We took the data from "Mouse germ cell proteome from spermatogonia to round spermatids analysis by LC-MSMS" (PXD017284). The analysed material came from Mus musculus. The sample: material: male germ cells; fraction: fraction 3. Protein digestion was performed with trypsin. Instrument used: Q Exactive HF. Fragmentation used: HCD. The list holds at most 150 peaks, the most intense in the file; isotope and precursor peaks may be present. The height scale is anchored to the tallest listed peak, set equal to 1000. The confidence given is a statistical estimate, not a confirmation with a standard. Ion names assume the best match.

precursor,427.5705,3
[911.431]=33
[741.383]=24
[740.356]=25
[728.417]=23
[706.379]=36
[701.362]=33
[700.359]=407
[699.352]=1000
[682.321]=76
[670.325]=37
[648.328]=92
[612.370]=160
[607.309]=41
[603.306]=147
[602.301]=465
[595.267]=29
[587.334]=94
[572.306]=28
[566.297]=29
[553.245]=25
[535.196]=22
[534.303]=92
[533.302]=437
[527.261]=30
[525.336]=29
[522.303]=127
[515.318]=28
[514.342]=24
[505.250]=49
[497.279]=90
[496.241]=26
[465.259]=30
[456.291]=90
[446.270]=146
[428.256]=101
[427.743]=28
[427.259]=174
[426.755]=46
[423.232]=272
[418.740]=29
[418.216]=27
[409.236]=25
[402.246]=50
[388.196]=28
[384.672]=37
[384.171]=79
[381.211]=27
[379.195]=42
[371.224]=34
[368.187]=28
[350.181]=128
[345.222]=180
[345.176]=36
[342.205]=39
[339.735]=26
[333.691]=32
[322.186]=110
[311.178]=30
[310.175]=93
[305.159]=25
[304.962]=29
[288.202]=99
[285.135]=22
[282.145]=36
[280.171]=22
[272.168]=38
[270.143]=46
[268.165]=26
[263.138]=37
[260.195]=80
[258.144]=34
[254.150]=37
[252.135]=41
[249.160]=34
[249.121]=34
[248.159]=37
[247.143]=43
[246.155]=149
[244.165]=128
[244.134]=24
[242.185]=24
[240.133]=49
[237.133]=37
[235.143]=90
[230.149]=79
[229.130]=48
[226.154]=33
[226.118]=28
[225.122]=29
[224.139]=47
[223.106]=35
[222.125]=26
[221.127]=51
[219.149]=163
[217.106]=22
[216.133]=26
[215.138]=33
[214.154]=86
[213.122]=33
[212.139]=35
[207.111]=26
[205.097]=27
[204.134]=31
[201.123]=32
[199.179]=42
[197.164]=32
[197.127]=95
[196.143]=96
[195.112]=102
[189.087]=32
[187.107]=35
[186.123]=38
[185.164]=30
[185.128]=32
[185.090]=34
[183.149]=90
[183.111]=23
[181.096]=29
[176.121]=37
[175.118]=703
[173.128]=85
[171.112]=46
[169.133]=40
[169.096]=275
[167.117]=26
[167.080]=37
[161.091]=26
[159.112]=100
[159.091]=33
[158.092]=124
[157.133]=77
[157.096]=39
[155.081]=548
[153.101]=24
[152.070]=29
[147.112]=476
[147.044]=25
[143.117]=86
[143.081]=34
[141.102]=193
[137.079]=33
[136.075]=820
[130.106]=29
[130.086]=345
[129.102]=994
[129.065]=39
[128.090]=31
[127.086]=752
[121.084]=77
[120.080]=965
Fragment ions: 120.080 [immonium F] | 121.084 [immonium F+i] | 158.092 [y1-NH3] | 175.118 [y1] | 176.121 [y1+i] | 212.139 [b2-H2O] | 213.122 [b2-NH3] | 229.130 [y2-NH3] | 230.149 [b2] | 246.155 [y2] | 345.176 [int(GVST)] | 345.222 [y3] | 446.270 [y4] | 533.302 [y5] | 534.303 [y5+i] | 648.328 [b6]
Proposed peptide: TKFVDGVSTVAR selected as M+1
ID confidence: 90%
Could also be: KLKEEMVTFR (confidence 5%)
Mods: none | Calculated monoisotopic mass: 1278.6932 Da | Backbone bonds with an ion: 7 of 11 | Observed mass: 1279.690 Da (M+1 peak) | Order not fixed by the main ion series: T1-K2, F3-G6